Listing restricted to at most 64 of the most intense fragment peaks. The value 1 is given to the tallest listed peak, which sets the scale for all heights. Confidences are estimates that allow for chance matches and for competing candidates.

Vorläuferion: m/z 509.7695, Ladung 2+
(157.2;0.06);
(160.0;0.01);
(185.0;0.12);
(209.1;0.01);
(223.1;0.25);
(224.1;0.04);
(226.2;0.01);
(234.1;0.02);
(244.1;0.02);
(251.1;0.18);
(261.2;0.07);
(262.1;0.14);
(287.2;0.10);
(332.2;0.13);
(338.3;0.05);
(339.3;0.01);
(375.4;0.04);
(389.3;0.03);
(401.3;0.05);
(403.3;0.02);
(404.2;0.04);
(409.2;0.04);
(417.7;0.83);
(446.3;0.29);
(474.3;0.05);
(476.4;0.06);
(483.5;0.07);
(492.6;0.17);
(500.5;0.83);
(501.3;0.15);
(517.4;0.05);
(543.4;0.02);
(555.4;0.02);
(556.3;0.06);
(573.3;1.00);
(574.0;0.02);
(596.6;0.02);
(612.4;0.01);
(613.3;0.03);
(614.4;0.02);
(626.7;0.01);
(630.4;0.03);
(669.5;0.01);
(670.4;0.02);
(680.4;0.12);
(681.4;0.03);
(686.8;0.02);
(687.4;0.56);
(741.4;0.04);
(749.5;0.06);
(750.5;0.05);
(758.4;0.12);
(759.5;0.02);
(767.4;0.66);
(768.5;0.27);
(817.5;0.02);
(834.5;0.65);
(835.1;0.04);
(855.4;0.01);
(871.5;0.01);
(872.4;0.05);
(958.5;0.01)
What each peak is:
m/z 157.2: a2
m/z 185.0: b2
m/z 244.1: y2-NH3
m/z 261.2: y2
m/z 287.2: y5++
m/z 332.2: b3
m/z 389.3: y3
m/z 417.7: y7++
m/z 446.3: b4
m/z 474.3: y8++
m/z 476.4: y4
m/z 500.5: prec-H2O++
m/z 556.3: y5-NH3
m/z 573.3: y5
m/z 613.3: b6-NH3
m/z 630.4: b6
m/z 670.4: y6-NH3
m/z 687.4: y6
m/z 741.4: b7-NH3
m/z 758.4: b7
m/z 759.5: b7 13C
m/z 834.5: y7
m/z 872.4: b8
Leading candidate: ALFNPSQNK (prob. 99%)
Calculated mass: 1017.5243 Da
Backbone bonds with an ion: 8 of 8
Source protein: 5-methyltetrahydrofolate-homocysteine methyltransferase (metH, A0A0H3KAS5)
Location: 300-308
Organism: Staphylococcus aureus
Order not fixed by the main ion series: none

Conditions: The biological material was derived from Staphylococcus aureus subsp. aureus str. Newman. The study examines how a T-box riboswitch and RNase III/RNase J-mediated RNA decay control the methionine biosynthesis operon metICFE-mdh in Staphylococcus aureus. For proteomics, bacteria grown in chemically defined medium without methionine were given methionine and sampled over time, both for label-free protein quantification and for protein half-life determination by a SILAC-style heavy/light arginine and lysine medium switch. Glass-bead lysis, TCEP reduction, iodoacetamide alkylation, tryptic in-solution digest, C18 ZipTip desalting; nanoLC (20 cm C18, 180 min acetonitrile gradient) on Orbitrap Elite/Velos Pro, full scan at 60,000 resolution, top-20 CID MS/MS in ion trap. Sample details: strain: Newman; material: cells; medium: chemically defined medium without methionine; treatment: methionine addition after methionine deprivation; dose: 10 mM methionine. Digestion enzyme: trypsin. Fragment m/z values are accurate only to about 0.5.